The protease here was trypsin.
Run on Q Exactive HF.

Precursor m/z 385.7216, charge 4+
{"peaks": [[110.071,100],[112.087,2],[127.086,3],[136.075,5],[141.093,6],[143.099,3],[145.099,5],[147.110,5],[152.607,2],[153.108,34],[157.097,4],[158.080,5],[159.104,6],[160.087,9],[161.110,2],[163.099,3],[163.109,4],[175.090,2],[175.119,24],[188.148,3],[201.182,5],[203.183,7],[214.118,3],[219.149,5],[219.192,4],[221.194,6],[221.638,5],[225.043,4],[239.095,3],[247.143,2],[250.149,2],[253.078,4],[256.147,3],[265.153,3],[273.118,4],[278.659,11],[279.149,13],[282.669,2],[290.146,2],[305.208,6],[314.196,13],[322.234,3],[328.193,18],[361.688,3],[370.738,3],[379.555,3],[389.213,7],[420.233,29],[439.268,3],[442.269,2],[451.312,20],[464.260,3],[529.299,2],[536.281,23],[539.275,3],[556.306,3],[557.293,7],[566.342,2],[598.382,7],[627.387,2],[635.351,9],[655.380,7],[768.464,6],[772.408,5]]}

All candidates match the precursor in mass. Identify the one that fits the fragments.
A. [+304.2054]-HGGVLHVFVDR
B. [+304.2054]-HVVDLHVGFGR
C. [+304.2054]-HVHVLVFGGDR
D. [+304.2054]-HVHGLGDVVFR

Final answer: A, [+304.2054]-HGGVLHVFVDR.

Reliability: 99%
Assignments: Imm-H at 110.071, Imm-R-NH3 at 112.087, internal GV at 157.097, y1 at 175.119, internal GGV at 214.118, internal VF-CO at 219.149, b1²⁺ at 221.638, internal VF at 247.143, b2²⁺ at 250.149, y2-NH3 at 273.118, b3²⁺ at 278.659, y2 at 290.146, b4²⁺ at 328.193, y3 at 389.213, b1 at 442.269, y4 at 536.281, b3 at 556.306, a4 at 627.387, y5 at 635.351, b4 at 655.380, b5 at 768.464, y6 at 772.408